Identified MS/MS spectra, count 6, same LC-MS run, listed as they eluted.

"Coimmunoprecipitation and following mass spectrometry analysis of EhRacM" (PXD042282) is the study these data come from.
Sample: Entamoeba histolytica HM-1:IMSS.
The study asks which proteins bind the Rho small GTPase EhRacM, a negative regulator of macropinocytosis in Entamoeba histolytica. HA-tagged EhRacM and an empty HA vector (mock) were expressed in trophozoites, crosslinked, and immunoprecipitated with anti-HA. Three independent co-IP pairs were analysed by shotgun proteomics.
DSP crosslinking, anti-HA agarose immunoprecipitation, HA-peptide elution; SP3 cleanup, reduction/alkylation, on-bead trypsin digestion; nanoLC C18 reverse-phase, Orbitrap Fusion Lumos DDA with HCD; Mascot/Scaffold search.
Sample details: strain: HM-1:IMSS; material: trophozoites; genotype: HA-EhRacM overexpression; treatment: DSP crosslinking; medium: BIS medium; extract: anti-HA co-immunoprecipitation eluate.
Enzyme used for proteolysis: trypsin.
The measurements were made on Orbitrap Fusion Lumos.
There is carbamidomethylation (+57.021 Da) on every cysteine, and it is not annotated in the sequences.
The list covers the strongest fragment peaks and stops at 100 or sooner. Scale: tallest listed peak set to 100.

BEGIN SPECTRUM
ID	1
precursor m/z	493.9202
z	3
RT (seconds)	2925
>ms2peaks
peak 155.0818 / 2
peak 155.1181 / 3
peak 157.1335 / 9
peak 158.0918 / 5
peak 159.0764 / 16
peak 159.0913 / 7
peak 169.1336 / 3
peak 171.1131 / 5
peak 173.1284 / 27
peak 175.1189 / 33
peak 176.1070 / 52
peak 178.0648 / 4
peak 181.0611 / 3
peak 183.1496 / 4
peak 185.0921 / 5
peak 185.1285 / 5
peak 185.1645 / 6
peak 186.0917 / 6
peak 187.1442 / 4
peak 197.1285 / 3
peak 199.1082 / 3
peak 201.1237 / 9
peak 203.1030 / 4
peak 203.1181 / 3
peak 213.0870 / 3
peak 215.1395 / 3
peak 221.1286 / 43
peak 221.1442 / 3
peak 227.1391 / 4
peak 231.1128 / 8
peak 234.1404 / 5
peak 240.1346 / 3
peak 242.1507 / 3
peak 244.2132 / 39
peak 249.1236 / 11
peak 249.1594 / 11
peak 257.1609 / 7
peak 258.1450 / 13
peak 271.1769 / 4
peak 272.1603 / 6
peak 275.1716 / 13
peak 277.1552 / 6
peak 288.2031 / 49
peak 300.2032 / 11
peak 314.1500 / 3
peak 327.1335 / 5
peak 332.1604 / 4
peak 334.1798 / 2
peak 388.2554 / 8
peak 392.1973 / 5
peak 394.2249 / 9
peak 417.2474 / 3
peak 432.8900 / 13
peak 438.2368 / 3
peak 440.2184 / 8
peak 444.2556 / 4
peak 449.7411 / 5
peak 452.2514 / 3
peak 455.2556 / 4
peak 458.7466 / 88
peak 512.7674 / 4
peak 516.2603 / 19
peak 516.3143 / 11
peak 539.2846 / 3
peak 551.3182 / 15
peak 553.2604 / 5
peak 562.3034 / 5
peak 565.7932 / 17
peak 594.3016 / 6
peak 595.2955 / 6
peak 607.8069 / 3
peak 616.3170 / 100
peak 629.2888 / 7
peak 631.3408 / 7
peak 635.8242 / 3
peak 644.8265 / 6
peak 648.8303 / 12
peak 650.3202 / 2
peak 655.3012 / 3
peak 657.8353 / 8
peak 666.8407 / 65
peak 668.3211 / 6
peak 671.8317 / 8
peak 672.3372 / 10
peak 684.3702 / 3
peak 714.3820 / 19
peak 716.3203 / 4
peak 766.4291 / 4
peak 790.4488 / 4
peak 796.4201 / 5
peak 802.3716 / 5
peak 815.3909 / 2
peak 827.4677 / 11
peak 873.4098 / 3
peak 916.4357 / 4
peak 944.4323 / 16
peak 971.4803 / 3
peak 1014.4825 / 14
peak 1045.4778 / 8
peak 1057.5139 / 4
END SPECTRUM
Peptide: FTTVDERDVELR (confidence 99%)
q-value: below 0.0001
Measured neutral mass: 1478.739 Da
What each peak is: y1 at 175.1189, y2 at 288.2031, y3 at 417.2474, y4 at 516.3143, y5 at 631.3408, y6++ at 394.2249, y7++ at 458.7466, y8++ at 516.2603, y9++ at 565.7932, y10++ at 616.3170, y11++ at 666.8407, b2 at 249.1236, y1-NH3 at 158.0918, y2-NH3 at 271.1769, y7-H2O++ at 449.7411, y8-NH3 at 1014.4825, y10-NH3++ at 607.8069, y11-H2O++ at 657.8353, b2-H2O at 231.1128, b3-H2O at 332.1604, a2 at 221.1286, int(TV-CO) at 173.1284, int(TT-H2O) at 185.0921, int(TV) at 201.1237, int(TT) at 203.1030

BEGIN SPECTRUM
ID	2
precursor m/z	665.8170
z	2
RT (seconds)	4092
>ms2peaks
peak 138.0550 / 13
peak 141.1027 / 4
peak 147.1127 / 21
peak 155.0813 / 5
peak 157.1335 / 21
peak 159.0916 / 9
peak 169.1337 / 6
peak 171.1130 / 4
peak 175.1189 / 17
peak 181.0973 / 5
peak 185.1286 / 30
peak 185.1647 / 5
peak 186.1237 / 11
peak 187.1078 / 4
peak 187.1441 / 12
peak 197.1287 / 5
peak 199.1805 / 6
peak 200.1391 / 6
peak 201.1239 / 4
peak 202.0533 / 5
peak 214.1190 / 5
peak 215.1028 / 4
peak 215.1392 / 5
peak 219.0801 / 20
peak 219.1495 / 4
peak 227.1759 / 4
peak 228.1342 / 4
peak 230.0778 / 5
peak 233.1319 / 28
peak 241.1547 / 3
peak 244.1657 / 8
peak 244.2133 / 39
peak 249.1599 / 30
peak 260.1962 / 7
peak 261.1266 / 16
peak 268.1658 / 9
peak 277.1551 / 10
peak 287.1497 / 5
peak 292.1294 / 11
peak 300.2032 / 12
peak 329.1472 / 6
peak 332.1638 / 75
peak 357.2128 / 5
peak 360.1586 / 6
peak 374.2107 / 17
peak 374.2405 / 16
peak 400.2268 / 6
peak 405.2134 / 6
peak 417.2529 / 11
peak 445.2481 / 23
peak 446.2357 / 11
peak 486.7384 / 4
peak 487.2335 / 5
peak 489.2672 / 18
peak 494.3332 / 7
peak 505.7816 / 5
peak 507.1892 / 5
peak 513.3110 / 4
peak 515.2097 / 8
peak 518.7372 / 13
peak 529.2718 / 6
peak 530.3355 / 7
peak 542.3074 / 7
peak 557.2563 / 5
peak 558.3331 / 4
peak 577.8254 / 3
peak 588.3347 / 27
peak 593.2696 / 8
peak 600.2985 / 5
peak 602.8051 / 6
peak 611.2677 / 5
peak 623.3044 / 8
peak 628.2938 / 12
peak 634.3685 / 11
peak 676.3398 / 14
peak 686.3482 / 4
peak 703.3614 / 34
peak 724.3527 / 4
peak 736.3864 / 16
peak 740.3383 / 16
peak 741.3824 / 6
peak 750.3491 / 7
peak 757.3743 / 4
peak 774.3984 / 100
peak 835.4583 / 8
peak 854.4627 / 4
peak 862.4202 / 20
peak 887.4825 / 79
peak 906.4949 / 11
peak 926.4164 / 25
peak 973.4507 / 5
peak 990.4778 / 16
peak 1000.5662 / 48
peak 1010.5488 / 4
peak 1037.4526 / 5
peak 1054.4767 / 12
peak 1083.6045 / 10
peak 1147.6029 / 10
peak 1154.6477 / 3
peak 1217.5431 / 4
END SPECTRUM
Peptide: IYQWFM[Oxidation]GVDR (confidence 90%)
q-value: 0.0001
Measured neutral mass: 1329.619 Da
What each peak is: y1 at 175.1189, y4 at 446.2357, y5 at 593.2696, y6 at 740.3383, y7 at 926.4164, y8 at 1054.4767, y9 at 1217.5431, b2 at 277.1551, b3 at 405.2134, y5-CH4SO at 529.2718, y6-CH4SO at 676.3398, y7-CH4SO at 862.4202, y8-CH4SO at 990.4778, y8-NH3 at 1037.4526, y8-H2O++ at 518.7372, a2 at 249.1599, immonium W at 159.0916
Probably mixed in: LAM[Oxidation]LLADVDNIK (2+), giving y1 at 147.1127, b2 at 185.1286, y2 at 260.1962, b3 at 332.1638, y3 at 374.2405, b4 at 445.2481, y4 at 489.2672, b5 at 558.3331, y5 at 588.3347, y6 at 703.3614, y7 at 774.3984, y8 at 887.4825, y9 at 1000.5662, y10 at 1147.6029

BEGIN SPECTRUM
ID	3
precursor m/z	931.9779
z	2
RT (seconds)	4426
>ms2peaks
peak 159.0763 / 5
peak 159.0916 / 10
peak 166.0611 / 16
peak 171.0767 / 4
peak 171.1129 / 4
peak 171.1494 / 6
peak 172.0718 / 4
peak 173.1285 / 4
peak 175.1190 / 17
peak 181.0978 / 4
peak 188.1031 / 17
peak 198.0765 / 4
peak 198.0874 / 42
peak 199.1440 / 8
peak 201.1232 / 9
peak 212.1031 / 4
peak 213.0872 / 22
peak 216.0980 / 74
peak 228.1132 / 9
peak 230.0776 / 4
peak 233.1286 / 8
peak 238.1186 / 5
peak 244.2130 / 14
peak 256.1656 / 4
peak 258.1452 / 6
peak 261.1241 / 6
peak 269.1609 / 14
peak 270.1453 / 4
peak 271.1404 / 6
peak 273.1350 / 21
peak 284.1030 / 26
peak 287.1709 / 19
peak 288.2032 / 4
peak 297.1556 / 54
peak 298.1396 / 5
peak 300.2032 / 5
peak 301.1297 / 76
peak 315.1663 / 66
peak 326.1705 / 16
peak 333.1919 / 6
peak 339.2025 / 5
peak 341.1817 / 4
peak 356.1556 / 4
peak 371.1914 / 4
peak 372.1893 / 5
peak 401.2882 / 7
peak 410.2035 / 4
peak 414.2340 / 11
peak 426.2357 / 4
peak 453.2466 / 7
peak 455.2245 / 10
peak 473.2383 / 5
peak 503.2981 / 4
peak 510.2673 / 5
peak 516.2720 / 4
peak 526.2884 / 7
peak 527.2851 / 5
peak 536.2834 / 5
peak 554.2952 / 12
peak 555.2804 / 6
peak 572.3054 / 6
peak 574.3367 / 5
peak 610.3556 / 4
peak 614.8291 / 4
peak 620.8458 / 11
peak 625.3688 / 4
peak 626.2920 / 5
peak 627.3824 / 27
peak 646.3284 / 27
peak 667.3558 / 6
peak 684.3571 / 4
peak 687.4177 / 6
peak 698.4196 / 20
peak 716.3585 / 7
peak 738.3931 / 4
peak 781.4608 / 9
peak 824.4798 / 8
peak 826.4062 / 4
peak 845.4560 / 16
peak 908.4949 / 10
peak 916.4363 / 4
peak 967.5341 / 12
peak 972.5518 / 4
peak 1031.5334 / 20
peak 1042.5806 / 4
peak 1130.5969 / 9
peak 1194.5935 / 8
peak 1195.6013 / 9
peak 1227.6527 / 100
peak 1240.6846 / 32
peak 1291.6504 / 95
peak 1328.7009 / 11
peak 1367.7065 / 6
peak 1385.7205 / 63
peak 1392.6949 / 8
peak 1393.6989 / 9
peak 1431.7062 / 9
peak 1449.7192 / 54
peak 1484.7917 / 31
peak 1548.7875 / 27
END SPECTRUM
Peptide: NTVVGTPYWM[Oxidation]APELIR (confidence 99%)
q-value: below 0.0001
Measured neutral mass: 1861.941 Da
What each peak is: y1 at 175.1190, y2 at 288.2032, y3 at 401.2882, y5 at 627.3824, y6 at 698.4196, y7 at 845.4560, y8 at 1031.5334, y8++ at 516.2720, y9 at 1194.5935, y10 at 1291.6504, y10++ at 646.3284, y11 at 1392.6949, y12 at 1449.7192, y13 at 1548.7875, b2 at 216.0980, b3 at 315.1663, b4 at 414.2340, b6 at 572.3054, y5-NH3 at 610.3556, y7-CH4SO at 781.4608, y8-CH4SO at 967.5341, y9-CH4SO at 1130.5969, y10-CH4SO at 1227.6527, y11-CH4SO at 1328.7009, y12-CH4SO at 1385.7205, y12-H2O at 1431.7062, y12-H2O++ at 716.3585, y13-CH4SO at 1484.7917, b2-H2O at 198.0874, b3-H2O at 297.1556, b3-NH3 at 298.1396, b5-H2O at 453.2466, b6-H2O at 554.2952, b6-NH3 at 555.2804, a2 at 188.1031, a3 at 287.1709, int(GT) at 159.0763, int(VV-CO) at 171.1494, int(TV-CO) at 173.1285, int(VV) at 199.1440, int(TV) at 201.1232, int(PY-CO) at 233.1286, int(VVG) at 256.1656, int(VGT) at 258.1452, int(PY) at 261.1241, immonium W at 159.0916, y9 M+1 at 1195.6013, y11 M+1 at 1393.6989

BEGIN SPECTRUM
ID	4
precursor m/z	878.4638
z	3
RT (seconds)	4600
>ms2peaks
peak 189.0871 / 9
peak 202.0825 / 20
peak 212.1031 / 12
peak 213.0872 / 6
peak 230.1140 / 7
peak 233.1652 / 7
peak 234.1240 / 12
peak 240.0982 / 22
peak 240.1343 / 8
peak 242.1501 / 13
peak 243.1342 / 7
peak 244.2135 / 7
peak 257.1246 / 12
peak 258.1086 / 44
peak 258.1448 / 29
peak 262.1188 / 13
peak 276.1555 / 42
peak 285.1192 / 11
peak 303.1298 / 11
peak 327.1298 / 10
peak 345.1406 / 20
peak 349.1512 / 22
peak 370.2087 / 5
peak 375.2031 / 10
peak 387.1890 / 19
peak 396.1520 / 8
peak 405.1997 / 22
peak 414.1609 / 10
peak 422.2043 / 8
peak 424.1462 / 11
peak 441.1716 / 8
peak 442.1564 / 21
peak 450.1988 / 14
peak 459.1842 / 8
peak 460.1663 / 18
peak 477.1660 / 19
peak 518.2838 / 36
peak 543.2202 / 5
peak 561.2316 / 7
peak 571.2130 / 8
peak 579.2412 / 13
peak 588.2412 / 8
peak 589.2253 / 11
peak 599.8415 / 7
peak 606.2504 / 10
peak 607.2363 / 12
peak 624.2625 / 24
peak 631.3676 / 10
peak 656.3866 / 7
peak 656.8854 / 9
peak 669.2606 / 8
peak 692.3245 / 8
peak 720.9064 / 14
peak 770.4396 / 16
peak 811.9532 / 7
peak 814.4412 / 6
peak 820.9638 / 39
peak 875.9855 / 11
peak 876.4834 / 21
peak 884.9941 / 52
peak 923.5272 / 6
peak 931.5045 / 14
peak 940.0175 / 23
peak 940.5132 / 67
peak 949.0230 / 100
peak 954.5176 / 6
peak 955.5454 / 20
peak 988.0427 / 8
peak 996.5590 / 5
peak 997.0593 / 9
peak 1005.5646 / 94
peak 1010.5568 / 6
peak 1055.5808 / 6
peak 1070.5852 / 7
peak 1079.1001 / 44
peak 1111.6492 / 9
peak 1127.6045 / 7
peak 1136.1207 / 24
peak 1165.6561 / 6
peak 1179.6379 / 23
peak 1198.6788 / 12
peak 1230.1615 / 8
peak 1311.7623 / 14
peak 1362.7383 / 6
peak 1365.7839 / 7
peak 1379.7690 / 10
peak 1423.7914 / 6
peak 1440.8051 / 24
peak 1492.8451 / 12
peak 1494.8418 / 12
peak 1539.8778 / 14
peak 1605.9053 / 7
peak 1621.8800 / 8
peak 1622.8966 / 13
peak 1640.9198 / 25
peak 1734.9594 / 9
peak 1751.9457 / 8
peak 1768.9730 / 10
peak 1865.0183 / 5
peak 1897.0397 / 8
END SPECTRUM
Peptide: SSTSNFIQQTVELSRPNIILEEK (confidence 99%)
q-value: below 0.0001
Measured neutral mass: 2632.370 Da
What each peak is: y2 at 276.1555, y3 at 405.1997, y4 at 518.2838, y5 at 631.3676, y8 at 955.5454, y9 at 1111.6492, y10 at 1198.6788, y10++ at 599.8415, y11 at 1311.7623, y11++ at 656.3866, y12 at 1440.8051, y12++ at 720.9064, y13 at 1539.8778, y13++ at 770.4396, y14 at 1640.9198, y14++ at 820.9638, y15 at 1768.9730, y15++ at 884.9941, y16 at 1897.0397, y16++ at 949.0230, y17++ at 1005.5646, y18++ at 1079.1001, y19++ at 1136.1207, y21++ at 1230.1615, b6 at 624.2625, y2-H2O at 258.1448, y3-H2O at 387.1890, y12-NH3 at 1423.7914, y14-H2O++ at 811.9532, y15-NH3 at 1751.9457, y15-H2O++ at 875.9855, y15-NH3++ at 876.4834, y16-H2O++ at 940.0175, y16-NH3++ at 940.5132, y17-H2O++ at 996.5590, y17-NH3++ at 997.0593, y18-NH3++ at 1070.5852, y19-NH3++ at 1127.6045, b3-H2O at 258.1086, b4-H2O at 345.1406, b5-H2O at 459.1842, b5-NH3 at 460.1663, b6-H2O at 606.2504, b6-NH3 at 607.2363, int(ST) at 189.0871, int(SN) at 202.0825, int(PN) at 212.1031, int(QT) at 230.1140, int(NF-CO) at 234.1240, int(IQ) at 242.1501, int(EL) at 243.1342, int(QQ) at 257.1246, int(NF) at 262.1188, int(TSN-H2O) at 285.1192, int(TSN) at 303.1298, int(SNF) at 349.1512, int(IQQ) at 370.2087, int(NFI) at 375.2031, int(TSNF) at 450.1988, y11++ M+1 at 656.8854

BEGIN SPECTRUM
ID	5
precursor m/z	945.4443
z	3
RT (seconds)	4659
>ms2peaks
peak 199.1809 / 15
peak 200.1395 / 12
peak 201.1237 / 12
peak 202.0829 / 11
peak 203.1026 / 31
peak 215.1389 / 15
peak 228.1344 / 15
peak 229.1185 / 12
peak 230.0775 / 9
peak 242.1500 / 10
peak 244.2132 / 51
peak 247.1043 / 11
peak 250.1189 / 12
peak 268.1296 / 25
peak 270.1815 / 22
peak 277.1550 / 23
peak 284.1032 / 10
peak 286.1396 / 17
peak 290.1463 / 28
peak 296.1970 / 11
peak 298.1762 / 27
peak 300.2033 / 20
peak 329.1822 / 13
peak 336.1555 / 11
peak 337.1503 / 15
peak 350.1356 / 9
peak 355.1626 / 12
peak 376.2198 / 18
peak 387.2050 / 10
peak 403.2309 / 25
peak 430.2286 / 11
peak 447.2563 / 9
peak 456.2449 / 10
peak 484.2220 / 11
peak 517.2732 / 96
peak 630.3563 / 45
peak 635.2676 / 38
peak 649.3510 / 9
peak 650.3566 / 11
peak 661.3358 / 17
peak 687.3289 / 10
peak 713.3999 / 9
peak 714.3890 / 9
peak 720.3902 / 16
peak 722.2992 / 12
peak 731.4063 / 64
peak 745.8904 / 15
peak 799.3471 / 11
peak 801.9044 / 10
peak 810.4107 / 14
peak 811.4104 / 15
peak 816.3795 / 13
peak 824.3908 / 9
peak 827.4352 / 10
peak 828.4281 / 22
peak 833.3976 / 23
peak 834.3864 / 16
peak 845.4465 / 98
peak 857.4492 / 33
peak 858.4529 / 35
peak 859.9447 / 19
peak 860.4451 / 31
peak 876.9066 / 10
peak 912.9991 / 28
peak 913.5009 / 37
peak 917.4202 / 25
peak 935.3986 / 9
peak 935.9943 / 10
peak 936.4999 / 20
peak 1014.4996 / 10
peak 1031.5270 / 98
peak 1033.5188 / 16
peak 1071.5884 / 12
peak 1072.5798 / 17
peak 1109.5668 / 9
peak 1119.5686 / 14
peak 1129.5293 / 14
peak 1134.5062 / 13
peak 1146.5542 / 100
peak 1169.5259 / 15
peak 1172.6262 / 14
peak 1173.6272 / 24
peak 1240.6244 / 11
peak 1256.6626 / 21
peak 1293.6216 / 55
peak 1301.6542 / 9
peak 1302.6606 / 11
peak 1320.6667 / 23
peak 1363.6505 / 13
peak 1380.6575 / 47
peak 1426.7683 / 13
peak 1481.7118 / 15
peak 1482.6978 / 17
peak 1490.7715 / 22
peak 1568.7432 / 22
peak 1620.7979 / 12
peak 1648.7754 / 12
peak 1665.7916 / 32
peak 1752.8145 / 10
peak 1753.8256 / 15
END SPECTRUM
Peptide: TTLNSSTETFSPSTSFDWNTINIDR (confidence 99%)
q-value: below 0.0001
Measured neutral mass: 2833.311 Da
What each peak is: y2 at 290.1463, y3 at 403.2309, y4 at 517.2732, y5 at 630.3563, y6 at 731.4063, y7 at 845.4465, y8 at 1031.5270, y9 at 1146.5542, y10 at 1293.6216, y11 at 1380.6575, y12 at 1481.7118, y13 at 1568.7432, y14 at 1665.7916, y14++ at 833.3976, y15 at 1752.8145, y15++ at 876.9066, b2 at 203.1026, b4 at 430.2286, b8 at 834.3864, b11 at 1169.5259, y6-H2O at 713.3999, y7-H2O at 827.4352, y7-NH3 at 828.4281, y8-NH3 at 1014.4996, y9-NH3 at 1129.5293, y14-NH3 at 1648.7754, y14-H2O++ at 824.3908, b3-H2O at 298.1762, b7-H2O at 687.3289, b8-H2O at 816.3795, b9-H2O at 917.4202, int(LN-CO) at 200.1395, int(ID-CO) at 201.1237, int(NS) at 202.0829, int(TL) at 215.1389, int(LN) at 228.1344, int(ID) at 229.1185, int(PST-H2O) at 268.1296, int(PST) at 286.1396, int(TLN) at 329.1822, int(TFS) at 336.1555, int(SFD) at 350.1356, int(INID) at 456.2449, int(PSTSFD) at 635.2676, y15 M+1 at 1753.8256

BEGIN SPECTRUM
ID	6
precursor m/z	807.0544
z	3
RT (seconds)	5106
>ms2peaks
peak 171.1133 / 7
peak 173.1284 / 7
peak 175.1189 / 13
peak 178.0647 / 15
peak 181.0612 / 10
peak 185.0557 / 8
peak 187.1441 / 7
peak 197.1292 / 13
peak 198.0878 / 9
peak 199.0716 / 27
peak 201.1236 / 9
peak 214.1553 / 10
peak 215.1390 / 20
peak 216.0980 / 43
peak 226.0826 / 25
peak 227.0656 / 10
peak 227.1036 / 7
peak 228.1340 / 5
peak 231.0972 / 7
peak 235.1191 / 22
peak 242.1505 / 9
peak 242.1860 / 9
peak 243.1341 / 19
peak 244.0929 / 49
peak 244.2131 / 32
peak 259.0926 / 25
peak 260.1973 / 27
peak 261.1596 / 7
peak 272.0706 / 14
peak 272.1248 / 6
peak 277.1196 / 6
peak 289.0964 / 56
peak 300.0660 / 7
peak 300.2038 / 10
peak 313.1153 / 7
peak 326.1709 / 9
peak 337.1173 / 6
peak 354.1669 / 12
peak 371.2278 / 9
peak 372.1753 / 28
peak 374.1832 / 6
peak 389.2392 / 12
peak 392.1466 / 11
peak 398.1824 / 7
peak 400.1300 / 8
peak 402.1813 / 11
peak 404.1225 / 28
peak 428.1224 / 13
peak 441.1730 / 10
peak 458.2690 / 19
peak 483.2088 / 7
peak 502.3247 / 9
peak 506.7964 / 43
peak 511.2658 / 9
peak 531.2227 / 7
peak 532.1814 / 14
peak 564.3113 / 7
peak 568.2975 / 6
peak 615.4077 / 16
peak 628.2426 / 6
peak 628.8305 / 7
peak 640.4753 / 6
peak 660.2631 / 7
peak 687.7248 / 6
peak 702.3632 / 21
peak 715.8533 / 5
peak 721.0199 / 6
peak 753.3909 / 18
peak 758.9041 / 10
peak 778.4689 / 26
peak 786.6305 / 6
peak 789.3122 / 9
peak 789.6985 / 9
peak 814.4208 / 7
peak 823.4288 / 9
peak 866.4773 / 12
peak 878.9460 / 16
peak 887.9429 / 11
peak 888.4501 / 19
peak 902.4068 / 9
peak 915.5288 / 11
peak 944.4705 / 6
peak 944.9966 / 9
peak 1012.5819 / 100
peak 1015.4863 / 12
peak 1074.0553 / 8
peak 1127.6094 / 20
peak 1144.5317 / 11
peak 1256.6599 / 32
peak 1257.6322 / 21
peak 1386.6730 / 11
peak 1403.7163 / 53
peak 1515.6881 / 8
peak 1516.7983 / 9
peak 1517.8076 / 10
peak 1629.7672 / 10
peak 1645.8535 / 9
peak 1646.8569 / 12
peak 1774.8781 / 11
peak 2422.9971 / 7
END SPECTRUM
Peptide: NECQIEEIFEDPHYLLELK (confidence 99%)
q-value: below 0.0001
Measured neutral mass: 2418.141 Da
What each peak is: y2 at 260.1973, y3 at 389.2392, y4 at 502.3247, y5 at 615.4077, y6 at 778.4689, y7 at 915.5288, y7++ at 458.2690, y8 at 1012.5819, y8++ at 506.7964, y9 at 1127.6094, y9++ at 564.3113, y10 at 1256.6599, y10++ at 628.8305, y11 at 1403.7163, y11++ at 702.3632, y12 at 1516.7983, y12++ at 758.9041, y13 at 1645.8535, y13++ at 823.4288, y14 at 1774.8781, y14++ at 887.9429, b2 at 244.0929, b3 at 404.1225, b4 at 532.1814, y2-H2O at 242.1860, y3-H2O at 371.2278, y13-H2O++ at 814.4208, y14-H2O++ at 878.9460, y18-NH3++ at 1144.5317, b2-H2O at 226.0826, b2-NH3 at 227.0656, b5-NH3 at 628.2426, a2 at 216.0980, int(QI-CO) at 214.1553, int(IE-CO) at 215.1390, int(EE-CO) at 231.0972, int(PH) at 235.1191, int(QI) at 242.1505, int(IE) at 243.1341, int(EE) at 259.0926, int(IF) at 261.1596, int(FE) at 277.1196, int(CQ) at 289.0964, int(IEE-H2O) at 354.1669, int(IEE) at 372.1753, int(FED) at 392.1466, int(PHY) at 398.1824, int(CQI) at 402.1813, int(PHYL) at 511.2658, int(ECQI) at 531.2227, int(PHYLLE) at 753.3909, y14++ M+1 at 888.4501, y12 M+1 at 1517.8076, y13 M+1 at 1646.8569